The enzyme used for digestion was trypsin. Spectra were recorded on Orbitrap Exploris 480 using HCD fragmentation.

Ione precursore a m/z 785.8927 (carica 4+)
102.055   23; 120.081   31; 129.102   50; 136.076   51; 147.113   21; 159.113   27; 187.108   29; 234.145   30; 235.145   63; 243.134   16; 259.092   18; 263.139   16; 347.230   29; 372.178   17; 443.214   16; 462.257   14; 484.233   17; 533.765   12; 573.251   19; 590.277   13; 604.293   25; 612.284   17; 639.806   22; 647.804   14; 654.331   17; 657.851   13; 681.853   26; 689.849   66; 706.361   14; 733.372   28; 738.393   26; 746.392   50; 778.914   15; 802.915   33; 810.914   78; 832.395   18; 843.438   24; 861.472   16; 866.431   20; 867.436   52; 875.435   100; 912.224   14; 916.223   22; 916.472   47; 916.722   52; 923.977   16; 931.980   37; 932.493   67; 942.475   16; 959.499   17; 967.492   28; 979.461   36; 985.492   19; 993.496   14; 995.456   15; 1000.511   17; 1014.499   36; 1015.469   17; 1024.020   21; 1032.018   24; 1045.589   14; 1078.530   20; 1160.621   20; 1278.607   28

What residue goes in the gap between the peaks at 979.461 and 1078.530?
Taking the difference yields 99.069, in agreement with valine (V), residue mass 99.068.

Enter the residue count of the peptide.
Peptide length = 29 residues.

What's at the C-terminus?
That is lysine (K).

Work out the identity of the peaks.
m/z 147.11: y1 +K
m/z 234.15: y2 +S
m/z 347.23: y3 +L
m/z 462.26: y4 +D
m/z 733.37: y7 +EAA
m/z 861.47: y8 +K
m/z 1045.59: y10 +IA
m/z 1160.62: y11 +D
m/z 654.33: y12(2+) +M(ox)
m/z 689.85: y13(2+) +A
m/z 746.39: y14(2+) +I
m/z 810.91: y15(2+) +E
m/z 875.44: y16(2+) +E
m/z 931.98: y17(2+) +L
m/z 967.49: y18(2+) +A
m/z 1032.02: y19(2+) +E
m/z 942.48: y26(3+)
m/z 985.49: y27(3+) +E
m/z 1014.50: y28(3+) +S
m/z 187.11: b2 +VS
m/z 573.25: b6
m/z 832.40: b8 +KM
m/z 979.46: b9 +F
m/z 1078.53: b10 +V
m/z 604.29: b11(2+) +E
m/z 1278.61: b12 +A
m/z 639.81: b12(2+)
m/z 129.10: y1-H2O
m/z 657.85: y13-CH4SO(2+)
m/z 778.91: y15-CH4SO(2+)
m/z 843.44: y16-CH4SO(2+)
m/z 866.43: y16-H2O(2+)
m/z 159.11: a2
m/z 243.13: LE internal
m/z 259.09: EE internal
m/z 372.18: LEE internal
m/z 443.21: EALE internal
m/z 102.06: immonium E
m/z 120.08: immonium F

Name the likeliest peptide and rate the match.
{"VSEDAAKMFVEALEEIAM(ox)DIAKEAADLSK": "confident, 99%"}

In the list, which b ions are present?
b2, b6, b8, b9, b10, b11 and b12.